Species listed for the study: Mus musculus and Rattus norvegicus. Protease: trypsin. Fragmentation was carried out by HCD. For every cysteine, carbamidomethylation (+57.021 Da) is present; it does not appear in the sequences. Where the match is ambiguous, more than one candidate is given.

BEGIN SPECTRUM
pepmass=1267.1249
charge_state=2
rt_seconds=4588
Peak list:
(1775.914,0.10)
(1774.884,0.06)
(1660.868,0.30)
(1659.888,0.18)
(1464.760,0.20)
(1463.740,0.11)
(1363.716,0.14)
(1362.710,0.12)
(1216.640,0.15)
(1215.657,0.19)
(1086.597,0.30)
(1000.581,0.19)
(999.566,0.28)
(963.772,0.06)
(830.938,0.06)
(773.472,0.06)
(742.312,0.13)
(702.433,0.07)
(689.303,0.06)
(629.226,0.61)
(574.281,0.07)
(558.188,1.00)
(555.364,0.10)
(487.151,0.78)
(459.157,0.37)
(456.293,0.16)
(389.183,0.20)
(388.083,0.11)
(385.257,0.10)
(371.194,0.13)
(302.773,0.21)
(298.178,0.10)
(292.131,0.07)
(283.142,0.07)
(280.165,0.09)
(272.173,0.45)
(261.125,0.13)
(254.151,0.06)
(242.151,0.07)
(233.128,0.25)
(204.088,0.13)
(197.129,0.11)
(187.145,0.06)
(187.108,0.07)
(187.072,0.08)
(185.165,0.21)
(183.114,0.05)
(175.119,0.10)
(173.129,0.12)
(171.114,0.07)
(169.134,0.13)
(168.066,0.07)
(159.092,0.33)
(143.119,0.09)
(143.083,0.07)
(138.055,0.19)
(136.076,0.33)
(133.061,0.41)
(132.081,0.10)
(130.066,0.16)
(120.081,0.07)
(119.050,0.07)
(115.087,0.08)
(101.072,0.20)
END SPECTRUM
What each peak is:
mz,ion
272.173,y2
1086.597,y10
999.566,y9
1659.888,y15
456.293,y4
1363.716,y12 iso1
371.194,internal AALD
1362.710,y12
555.364,y5
385.257,y3
175.119,y1
298.178,internal PVT
280.165,internal PVT-H2O
242.151,internal VAA
120.081,Imm-F
702.433,y6
773.472,y7
Matches:
1. CEDVAALDPVTFESPEAFVALPR [almost certain]
Modifications: only the fixed ones | Molecular formula: C113H173N27O37S | Calculated monoisotopic mass: 2532.2206 Da | Bond coverage: 11 of 22 | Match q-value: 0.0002 | Precursor neutral mass: 2532.235 Da